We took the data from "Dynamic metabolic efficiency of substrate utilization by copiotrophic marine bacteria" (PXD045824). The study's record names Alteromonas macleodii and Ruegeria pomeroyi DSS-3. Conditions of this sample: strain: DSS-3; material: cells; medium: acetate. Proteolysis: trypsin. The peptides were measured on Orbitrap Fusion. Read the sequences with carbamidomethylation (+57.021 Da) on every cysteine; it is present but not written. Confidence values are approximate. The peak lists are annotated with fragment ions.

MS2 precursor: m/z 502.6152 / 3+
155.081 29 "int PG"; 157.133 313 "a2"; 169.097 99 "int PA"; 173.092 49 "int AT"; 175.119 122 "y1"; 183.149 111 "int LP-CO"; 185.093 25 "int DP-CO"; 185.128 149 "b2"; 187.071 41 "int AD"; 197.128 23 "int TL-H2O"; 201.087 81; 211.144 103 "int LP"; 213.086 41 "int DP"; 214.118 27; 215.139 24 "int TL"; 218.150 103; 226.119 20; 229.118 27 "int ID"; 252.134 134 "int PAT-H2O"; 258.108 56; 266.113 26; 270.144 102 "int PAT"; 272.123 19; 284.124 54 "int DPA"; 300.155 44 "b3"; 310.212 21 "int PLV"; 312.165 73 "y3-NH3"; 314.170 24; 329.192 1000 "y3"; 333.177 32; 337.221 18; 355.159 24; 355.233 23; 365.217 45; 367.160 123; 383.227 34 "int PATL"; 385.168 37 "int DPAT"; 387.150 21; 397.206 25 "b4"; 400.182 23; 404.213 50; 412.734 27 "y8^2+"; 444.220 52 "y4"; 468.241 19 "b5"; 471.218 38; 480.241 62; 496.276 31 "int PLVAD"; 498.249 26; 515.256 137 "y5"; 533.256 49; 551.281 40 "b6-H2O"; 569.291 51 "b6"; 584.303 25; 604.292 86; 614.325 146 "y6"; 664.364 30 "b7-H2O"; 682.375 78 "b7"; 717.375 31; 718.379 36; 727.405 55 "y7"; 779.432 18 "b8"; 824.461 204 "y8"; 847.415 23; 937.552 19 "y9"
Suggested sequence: AIDPATLPLVADPGR (0.99)
Molecular formula: C67H112N18O21
Error: -0.8 ppm
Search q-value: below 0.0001
Protein match: Fumarylacetoacetate hydrolase family protein (SPO2435, Q5LQQ3)
Location: 48-62
Species: Ruegeria pomeroyi
Observed mass: 1504.824 Da
Order not fixed by the main ion series: A1-I2, P13-G14